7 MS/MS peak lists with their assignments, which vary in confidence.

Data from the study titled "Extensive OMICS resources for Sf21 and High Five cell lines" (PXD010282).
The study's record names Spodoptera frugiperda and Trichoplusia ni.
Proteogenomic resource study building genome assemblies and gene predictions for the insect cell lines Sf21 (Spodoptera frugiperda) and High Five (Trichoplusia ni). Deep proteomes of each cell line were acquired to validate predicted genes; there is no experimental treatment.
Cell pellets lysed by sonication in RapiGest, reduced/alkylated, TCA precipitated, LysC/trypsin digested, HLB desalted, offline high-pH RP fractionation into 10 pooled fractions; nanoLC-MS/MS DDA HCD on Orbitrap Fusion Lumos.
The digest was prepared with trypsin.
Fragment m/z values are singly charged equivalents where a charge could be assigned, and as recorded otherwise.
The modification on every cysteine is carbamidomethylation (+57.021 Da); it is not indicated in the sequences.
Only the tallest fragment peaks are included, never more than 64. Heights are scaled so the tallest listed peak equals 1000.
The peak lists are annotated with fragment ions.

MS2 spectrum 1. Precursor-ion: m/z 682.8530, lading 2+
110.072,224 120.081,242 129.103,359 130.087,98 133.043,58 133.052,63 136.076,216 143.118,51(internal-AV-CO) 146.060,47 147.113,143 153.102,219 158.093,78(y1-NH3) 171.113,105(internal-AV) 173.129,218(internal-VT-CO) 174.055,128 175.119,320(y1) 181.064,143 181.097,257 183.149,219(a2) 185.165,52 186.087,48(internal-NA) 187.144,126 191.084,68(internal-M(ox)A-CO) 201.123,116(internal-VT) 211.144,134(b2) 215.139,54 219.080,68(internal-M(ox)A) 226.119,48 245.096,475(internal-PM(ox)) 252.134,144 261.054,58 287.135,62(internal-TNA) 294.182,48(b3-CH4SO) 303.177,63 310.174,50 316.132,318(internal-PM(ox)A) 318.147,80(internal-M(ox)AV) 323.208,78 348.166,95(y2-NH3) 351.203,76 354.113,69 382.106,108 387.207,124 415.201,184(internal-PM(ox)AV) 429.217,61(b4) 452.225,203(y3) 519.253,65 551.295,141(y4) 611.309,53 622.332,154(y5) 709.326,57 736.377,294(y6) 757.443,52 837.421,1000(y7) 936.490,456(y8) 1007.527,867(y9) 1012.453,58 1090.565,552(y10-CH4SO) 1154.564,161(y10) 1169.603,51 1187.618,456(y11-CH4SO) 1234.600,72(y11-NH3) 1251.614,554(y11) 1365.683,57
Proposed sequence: IPM(ox)AVTNAVSW(kyn)R
Confidence in the match: 0.90

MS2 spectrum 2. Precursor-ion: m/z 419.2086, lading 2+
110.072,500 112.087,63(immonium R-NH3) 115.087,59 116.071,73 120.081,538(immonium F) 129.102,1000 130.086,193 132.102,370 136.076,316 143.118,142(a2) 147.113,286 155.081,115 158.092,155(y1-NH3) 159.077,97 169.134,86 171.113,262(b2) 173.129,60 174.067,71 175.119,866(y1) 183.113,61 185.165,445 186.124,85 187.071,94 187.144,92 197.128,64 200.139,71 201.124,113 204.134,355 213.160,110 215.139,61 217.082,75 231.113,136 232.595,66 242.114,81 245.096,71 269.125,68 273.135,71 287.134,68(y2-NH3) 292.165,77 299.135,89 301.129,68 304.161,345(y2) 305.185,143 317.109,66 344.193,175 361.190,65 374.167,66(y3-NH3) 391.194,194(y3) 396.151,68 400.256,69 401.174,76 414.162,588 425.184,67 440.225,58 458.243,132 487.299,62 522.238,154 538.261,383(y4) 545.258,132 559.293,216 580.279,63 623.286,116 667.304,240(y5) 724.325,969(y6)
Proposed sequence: LGEFSER
Confidence in the match: 0.99

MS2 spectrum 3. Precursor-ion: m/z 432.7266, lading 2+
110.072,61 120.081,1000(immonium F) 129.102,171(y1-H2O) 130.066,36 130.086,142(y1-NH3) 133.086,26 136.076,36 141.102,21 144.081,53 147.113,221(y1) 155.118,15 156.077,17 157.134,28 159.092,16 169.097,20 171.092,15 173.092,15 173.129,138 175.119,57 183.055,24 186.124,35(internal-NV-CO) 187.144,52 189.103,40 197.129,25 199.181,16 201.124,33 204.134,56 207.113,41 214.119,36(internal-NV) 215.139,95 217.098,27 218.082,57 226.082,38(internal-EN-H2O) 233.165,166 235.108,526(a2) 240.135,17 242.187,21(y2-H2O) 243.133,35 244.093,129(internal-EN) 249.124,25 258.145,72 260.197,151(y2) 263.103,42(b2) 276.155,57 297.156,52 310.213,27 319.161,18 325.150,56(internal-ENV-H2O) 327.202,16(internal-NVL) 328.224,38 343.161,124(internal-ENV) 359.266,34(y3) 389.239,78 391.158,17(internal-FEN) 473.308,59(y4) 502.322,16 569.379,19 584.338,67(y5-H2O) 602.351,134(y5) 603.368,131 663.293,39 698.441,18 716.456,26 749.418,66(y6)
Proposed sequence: N(deam)FENVLK
Confidence in the match: 0.99

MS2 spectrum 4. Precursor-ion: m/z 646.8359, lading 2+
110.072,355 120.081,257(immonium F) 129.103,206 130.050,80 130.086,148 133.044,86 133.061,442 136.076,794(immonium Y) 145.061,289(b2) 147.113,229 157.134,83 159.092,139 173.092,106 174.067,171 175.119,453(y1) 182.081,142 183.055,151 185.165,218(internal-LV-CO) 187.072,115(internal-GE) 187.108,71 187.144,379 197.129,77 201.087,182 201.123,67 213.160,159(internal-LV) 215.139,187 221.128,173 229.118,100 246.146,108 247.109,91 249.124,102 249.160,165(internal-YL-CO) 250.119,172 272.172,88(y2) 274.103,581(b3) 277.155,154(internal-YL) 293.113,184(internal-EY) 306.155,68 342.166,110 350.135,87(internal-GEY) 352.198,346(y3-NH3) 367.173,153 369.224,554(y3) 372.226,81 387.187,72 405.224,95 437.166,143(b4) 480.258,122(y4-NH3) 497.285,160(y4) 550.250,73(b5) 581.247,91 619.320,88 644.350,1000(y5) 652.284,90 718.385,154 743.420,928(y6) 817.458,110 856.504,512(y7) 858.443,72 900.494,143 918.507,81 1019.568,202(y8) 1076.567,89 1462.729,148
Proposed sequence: SGEYLVFQPPR
Confidence in the match: 0.99

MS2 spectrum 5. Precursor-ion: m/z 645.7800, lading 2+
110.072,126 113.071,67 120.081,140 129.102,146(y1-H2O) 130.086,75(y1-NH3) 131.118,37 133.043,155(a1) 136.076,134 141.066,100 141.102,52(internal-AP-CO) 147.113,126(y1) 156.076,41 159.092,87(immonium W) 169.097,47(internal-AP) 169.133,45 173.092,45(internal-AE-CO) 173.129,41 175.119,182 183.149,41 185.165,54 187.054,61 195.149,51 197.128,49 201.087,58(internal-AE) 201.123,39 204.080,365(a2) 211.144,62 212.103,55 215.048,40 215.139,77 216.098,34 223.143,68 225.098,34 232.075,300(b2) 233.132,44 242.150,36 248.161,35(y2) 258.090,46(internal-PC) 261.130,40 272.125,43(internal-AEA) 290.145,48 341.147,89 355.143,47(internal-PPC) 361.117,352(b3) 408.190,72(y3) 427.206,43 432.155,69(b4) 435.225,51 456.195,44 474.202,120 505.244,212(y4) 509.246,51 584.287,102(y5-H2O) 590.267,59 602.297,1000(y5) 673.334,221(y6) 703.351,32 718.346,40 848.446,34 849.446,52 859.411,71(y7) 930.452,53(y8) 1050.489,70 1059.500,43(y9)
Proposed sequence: CAEAWAPPCTK
Confidence in the match: 0.90

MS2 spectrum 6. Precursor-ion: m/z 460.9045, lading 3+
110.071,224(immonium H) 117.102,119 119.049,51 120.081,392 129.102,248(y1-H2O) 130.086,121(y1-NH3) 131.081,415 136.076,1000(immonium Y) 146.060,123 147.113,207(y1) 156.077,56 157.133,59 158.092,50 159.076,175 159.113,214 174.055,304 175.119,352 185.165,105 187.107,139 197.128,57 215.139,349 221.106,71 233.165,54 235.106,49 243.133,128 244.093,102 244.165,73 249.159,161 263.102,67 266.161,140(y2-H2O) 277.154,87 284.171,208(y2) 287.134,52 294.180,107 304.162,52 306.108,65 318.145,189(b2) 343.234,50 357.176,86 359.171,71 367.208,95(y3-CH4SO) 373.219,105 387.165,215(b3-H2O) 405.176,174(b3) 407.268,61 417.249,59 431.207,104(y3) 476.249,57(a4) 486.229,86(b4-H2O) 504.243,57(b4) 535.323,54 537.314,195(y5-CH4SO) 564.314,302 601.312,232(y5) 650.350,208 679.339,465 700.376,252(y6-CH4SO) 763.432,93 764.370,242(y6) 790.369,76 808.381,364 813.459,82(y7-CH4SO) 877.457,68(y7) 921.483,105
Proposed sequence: VW(diox)SVIYGIM(ox)HK
Confidence in the match: 0.90

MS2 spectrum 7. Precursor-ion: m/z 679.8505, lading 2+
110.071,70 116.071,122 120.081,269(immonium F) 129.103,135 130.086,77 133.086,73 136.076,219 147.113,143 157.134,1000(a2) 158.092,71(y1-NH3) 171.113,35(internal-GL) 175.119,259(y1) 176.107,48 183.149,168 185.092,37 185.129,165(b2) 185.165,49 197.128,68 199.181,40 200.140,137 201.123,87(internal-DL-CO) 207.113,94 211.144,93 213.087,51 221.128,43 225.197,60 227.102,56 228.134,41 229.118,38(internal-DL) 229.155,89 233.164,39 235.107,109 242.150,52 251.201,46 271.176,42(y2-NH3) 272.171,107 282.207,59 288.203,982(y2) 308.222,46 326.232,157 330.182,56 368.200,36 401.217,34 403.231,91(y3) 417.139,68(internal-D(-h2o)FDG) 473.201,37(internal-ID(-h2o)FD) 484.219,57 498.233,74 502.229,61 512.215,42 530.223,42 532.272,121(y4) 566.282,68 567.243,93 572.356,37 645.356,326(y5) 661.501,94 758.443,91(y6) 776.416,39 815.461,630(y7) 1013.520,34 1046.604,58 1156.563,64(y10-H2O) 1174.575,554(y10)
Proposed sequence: AID(-h2o)FDGLIEDLR
Confidence in the match: 0.50
Lower-ranked matches: AIDFD(-h2o)GLIEDLR, probability 0.40